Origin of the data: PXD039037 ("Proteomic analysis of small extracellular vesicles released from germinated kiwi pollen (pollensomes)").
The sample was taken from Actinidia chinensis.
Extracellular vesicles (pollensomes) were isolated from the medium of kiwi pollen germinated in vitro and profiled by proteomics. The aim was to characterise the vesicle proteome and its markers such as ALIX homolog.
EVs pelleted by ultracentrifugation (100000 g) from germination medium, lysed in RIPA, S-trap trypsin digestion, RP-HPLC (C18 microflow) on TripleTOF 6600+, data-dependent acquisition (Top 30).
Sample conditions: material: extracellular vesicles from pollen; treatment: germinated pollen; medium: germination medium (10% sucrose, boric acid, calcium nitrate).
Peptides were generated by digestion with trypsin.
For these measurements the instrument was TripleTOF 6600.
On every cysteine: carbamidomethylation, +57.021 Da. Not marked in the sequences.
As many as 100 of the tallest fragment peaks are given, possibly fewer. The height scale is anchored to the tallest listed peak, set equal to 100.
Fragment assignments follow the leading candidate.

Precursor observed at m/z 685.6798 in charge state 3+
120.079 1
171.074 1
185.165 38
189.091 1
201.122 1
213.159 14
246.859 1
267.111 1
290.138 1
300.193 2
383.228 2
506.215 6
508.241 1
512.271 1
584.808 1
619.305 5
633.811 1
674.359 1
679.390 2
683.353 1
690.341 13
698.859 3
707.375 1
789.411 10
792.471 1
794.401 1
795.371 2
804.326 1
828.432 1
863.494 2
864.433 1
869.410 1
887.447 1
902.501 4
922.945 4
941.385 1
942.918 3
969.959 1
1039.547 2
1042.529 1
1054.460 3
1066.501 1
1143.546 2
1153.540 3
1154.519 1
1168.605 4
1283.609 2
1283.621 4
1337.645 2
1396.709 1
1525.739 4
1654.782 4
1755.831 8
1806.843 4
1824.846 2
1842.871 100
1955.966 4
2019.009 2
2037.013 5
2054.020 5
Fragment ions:
mz,ion
506.215,y4
619.305,y5
690.341,y6
789.411,y7
902.501,y8
1039.547,y9
1168.605,y10
584.808,y10++
1283.621,y11
1396.709,y12
698.859,y12++
1525.739,y13
1654.782,y14
1755.831,y15
1842.871,y16
1955.966,y17
213.159,b2
300.193,b3
887.447,b8
1153.540,b10
633.811,b11++
683.353,b12++
1824.846,y16-H2O
969.959,y17-NH3++
383.228,b4-H2O
512.271,b5-H2O
869.410,b8-H2O
185.165,a2
201.122,LS internal
267.111,EH internal
Interpretation: VLSTEEIDEHLVAISERD
ID confidence: almost certain
Intensity explained: 81% | Cleavages seen: 14 of 17 | Measured neutral mass: 2054.018 Da | Residues the ladder does not order: S15-D18